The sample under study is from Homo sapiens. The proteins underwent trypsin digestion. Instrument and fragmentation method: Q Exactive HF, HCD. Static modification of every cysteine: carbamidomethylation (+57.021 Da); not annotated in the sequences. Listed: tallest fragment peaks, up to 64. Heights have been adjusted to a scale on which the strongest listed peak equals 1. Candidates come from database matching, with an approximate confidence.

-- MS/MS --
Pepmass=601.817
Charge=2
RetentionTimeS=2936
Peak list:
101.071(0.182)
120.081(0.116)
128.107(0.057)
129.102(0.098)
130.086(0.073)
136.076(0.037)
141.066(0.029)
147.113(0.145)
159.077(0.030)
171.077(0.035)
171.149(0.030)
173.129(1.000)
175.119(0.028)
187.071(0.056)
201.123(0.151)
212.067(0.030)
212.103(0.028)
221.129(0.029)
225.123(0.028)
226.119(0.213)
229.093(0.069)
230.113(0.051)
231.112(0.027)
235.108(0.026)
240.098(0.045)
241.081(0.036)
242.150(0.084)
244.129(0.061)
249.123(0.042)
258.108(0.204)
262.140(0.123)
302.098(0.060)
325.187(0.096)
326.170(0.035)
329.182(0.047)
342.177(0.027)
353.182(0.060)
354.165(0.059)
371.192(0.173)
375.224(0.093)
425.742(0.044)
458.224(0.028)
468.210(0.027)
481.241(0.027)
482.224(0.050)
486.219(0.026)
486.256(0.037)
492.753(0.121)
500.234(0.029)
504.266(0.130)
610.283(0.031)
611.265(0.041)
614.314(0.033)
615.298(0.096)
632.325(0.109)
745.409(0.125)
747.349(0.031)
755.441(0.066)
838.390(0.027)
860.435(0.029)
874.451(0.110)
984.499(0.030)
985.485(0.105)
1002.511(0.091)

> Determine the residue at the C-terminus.
Lysine (K).

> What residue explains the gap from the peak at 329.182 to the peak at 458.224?
The residue mass of glutamate (E) is 129.043, which matches the gap of 129.042.

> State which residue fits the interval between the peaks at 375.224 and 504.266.
The interval measures 129.042 and matches glutamate (E), residue mass 129.043.

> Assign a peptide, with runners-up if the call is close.
- SIQEIQELDK: 0.99

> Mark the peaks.
101.07 (immonium Q), 129.10 (y1-H2O), 130.09 (y1-NH3), 147.11 (y1), 173.13 (a2), 201.12 (b2), 230.11 (int. QE-CO), 240.10 (int. QE-H2O), 242.15 (int. IQ), 244.13 (y2-H2O), 258.11 (int. QE), 262.14 (y2), 329.18 (b3), 353.18 (int. IQE-H2O), 371.19 (int. IQE), 375.22 (y3), 458.22 (b4), 486.22 (int. QELD), 486.26 (y4-H2O), 492.75 (y8-H2O^2+), 500.23 (int. EIQE), 504.27 (y4), 614.31 (y5-H2O), 615.30 (y5-NH3), 632.33 (y5), 745.41 (y6), 874.45 (y7), 984.50 (y8-H2O), 985.49 (y8-NH3), 1002.51 (y8)